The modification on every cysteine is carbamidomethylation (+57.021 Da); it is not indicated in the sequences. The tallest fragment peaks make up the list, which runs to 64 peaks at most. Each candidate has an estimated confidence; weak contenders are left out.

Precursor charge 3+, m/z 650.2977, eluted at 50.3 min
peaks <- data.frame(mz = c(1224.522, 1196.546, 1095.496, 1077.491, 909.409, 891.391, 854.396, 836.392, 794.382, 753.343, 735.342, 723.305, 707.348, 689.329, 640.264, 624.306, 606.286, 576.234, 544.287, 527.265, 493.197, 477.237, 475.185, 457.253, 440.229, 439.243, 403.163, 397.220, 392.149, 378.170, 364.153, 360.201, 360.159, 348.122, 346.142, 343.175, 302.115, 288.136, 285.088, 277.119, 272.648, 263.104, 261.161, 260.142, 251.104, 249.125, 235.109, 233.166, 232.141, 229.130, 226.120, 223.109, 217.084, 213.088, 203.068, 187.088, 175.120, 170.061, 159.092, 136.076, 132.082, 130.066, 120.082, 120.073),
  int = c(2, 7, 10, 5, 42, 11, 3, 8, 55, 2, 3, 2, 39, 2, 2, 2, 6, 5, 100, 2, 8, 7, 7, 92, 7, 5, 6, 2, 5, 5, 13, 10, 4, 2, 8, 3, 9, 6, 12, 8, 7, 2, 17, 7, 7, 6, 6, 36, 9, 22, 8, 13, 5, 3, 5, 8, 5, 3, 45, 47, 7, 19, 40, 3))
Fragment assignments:
* 120.082 = immonium F
* 136.076 = immonium Y
* 159.092 = immonium W
* 175.120 = y1
* 203.068 = int(DS)
* 217.084 = int(TD)
* 223.109 = int(SY-CO)
* 226.120 = int(PQ)
* 229.130 = y4^2+
* 232.141 = y2
* 233.166 = a2
* 235.109 = int(DF-CO)
* 249.125 = int(FT)
* 251.104 = int(SY)
* 260.142 = int(TW-CO)
* 261.161 = b2
* 263.104 = int(DF)
* 272.648 = y5^2+
* 277.119 = int(FE)
* 288.136 = int(TW)
* 302.115 = int(WD)
* 343.175 = y3-NH3
* 346.142 = int(FTD-H2O)
* 360.159 = int(FET-H2O)
* 360.201 = y3
* 364.153 = int(FTD)
* 378.170 = int(FET)
* 392.149 = int(DFE)
* 403.163 = int(TWD)
* 439.243 = y4-H2O
* 440.229 = y4-NH3
* 457.253 = y4
* 477.237 = b4
* 493.197 = int(TDFE)
* 527.265 = y5-NH3
* 544.287 = y5
* 624.306 = b5
* 707.348 = y6
* 735.342 = b6-H2O
* 753.343 = b6
* 794.382 = y7
* 836.392 = b7-H2O
* 854.396 = b7
* 891.391 = y8-H2O
* 909.409 = y8
* 1095.496 = y9
* 1196.546 = y10
* 1224.522 = b10-H2O
First choice: LFTDFETWDSYSPQGR, 0.99
Calculated monoisotopic mass: 1947.8639 Da
Mass error: +3.8 ppm
Share of listed intensity explained: 90%
Organism: Homo sapiens

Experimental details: The sample was prepared from Homo sapiens. The protease used was trypsin. Tandem mass spectra were obtained by HCD.